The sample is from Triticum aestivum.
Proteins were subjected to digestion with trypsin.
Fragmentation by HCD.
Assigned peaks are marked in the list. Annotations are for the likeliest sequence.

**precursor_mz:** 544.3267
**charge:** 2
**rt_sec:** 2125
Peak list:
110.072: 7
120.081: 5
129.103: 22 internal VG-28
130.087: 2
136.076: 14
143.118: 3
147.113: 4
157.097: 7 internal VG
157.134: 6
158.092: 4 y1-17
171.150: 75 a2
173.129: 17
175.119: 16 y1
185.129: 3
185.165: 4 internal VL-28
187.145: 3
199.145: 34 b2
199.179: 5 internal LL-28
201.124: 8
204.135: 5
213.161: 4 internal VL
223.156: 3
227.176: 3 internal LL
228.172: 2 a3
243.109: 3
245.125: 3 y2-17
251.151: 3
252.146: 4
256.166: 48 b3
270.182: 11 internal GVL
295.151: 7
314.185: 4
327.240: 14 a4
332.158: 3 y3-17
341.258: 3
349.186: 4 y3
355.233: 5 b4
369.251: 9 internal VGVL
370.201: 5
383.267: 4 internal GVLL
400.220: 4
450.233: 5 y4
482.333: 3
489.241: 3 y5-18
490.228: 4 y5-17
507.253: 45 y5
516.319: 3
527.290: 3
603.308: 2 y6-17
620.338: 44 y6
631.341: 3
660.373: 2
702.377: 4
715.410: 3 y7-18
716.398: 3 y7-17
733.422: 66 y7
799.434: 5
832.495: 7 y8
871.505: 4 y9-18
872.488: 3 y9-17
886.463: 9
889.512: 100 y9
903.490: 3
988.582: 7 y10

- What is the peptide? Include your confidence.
  VVGVLLGTSSR
Estimated probability: 99%
Likely interfering peptide: TVSPADDILR, charge 2, m/z 543.79; its peaks: b2 201.12, y4 516.32, y5 631.34, y6 702.38, y7 799.43, y8 886.46